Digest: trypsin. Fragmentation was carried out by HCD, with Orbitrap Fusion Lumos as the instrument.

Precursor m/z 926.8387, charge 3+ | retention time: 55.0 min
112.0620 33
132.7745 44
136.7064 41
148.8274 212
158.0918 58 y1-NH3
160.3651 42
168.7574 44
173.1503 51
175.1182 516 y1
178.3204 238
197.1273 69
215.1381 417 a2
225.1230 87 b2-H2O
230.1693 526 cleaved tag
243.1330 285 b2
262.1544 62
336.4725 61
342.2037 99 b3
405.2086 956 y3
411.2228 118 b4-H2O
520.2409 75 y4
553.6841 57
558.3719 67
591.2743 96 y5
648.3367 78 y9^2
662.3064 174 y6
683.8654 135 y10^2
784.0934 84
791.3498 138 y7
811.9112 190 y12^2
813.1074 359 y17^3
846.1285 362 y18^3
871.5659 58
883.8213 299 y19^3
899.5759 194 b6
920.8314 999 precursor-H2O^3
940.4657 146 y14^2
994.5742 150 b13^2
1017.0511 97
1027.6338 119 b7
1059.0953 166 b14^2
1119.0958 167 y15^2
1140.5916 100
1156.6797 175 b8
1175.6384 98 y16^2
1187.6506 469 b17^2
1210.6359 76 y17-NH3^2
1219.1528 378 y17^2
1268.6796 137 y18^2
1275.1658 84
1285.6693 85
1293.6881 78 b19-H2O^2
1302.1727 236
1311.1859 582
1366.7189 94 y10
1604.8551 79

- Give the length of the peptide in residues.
  Residues: 20.

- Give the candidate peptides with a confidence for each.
  ELVSLK[+229.1629]QEQQAFK[+229.1629]EAADTER
Estimated confidence: confident, 99%